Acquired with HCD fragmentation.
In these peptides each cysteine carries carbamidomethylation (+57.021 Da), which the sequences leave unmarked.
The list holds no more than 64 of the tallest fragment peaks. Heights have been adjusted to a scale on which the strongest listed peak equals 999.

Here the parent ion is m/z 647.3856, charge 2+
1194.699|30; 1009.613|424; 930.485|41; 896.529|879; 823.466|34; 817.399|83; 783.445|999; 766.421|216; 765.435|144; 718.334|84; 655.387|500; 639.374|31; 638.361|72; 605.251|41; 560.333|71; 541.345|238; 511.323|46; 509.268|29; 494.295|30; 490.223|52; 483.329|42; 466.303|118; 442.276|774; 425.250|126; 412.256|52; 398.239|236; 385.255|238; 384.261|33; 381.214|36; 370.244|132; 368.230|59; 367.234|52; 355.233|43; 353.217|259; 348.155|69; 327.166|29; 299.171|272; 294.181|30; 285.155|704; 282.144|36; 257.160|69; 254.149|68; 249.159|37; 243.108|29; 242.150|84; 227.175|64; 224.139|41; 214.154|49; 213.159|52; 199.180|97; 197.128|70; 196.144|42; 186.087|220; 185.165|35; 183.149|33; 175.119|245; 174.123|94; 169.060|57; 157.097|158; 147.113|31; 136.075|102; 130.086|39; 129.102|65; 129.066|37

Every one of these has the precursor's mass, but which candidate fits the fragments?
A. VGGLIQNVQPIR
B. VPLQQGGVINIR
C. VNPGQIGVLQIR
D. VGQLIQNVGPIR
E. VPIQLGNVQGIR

VGQLIQNVGPIR (D). A count of matched b and y ions gives 4 for A, 3 for B, 3 for C, 14 for D and 3 for E.

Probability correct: 99%
Fragment ions:
y1	175.119
y3	385.255
y4	442.276
y5	541.345
y6	655.387
y7	783.445
y8	896.529
y9	1009.613
y11	1194.699
b2	157.097
b3	285.155
b4	398.239
b5	511.323
b6	639.374
y3-NH3	368.230
y4-NH3	425.250
y6-NH3	638.361
y7-NH3	766.421
b4-NH3	381.214
b5-NH3	494.295
a2	129.102
a3	257.160
a4	370.244
a5	483.329
int. GQ	186.087
int. LI-CO	199.180
int. QL-CO	214.154
int. LI	227.175
int. QL	242.150
int. QN	243.108
int. VGP	254.149
int. GQL	299.171
int. QLI	355.233
int. VGPI	367.234
int. GQLI	412.256